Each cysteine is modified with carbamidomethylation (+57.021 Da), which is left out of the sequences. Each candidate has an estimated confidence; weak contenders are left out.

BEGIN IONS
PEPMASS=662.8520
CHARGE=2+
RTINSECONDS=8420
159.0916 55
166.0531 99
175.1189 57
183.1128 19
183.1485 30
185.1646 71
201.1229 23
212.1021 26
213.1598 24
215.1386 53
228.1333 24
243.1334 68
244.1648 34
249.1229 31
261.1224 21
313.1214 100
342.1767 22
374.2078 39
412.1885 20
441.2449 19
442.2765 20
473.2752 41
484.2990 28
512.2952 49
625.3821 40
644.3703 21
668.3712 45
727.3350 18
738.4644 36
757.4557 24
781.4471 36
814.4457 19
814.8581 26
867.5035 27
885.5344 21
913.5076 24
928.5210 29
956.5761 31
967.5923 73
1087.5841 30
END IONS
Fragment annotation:
y1: 166.0531
y2: 313.1214
y3: 412.1885
b2: 228.1333
b3: 342.1767
b4: 441.2449
b7: 814.4457
b8: 913.5076
y2-CH4SO: 249.1229
internal-PYI: 374.2078
internal-VPYI: 473.2752
Leading candidate: QVNVPYIVVFM(ox), highly likely, 95%
Mods: oxidation on M11; Formula: C63H97N13O16S; Calculated monoisotopic mass: 1323.6897 Da; Error: -0.2 ppm; Cleavages seen: 7 of 10; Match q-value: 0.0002; Source protein: Elongation factor Tu (tufA, O66429); Protein positions: 129-139; Taxon: Aquifex aeolicus; Termini: one end was not made by the enzyme; Residues the ladder does not order: Q1-V2, P5-I7

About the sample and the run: The specimen is from Aquifex aeolicus. Sample conditions: strain: VF5; material: cells; medium: SME mineral medium with thiosulfate under H2/CO2; time: late exponential phase; extract: total protein extract (5% SDS), S-Trap digestion. The protein sample was treated with trypsin for digestion. Acquisition: HCD on Q Exactive.